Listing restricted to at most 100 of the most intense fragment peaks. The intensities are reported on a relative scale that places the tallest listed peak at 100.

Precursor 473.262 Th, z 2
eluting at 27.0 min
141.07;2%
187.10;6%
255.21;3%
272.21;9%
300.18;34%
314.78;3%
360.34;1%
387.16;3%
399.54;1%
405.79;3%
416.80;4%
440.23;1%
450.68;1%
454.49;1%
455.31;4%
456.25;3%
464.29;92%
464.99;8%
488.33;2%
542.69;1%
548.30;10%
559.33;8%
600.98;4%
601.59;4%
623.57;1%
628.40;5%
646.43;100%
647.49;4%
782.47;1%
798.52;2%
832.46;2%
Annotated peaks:
y3: 360.34
y5: 559.33
y6: 646.43
y7²⁺: 416.80
b2: 300.18
b3: 387.16
y6-H2O: 628.40
y6-H2O²⁺: 314.78
b4-H2O: 440.23
a2: 272.21
parent-H2O²⁺: 464.29
y6+i: 647.49
Proposed sequence: LWSAQNVK (confidence 99%)
Formula: C43H68N12O12 | Monoisotopic mass: 944.5080 Da | Intensity explained: 82% | Backbone bonds with an ion: 4 of 7 | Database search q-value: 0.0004 | Neutral mass: 944.509 Da | Order not fixed by the main ion series: A4-Q5, N6-K8

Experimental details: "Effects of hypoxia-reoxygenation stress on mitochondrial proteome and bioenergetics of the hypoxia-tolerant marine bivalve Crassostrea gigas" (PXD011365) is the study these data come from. Material from Magallana gigas was analysed. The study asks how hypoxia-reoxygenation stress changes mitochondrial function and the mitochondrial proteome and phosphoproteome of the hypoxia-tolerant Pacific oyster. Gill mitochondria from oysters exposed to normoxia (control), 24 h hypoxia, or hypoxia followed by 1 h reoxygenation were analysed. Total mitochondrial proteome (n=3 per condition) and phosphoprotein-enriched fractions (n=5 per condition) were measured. Digestion: trypsin. Spectra were acquired by CID fragmentation. Low-resolution MS/MS; allow 0.5 m/z on fragment masses.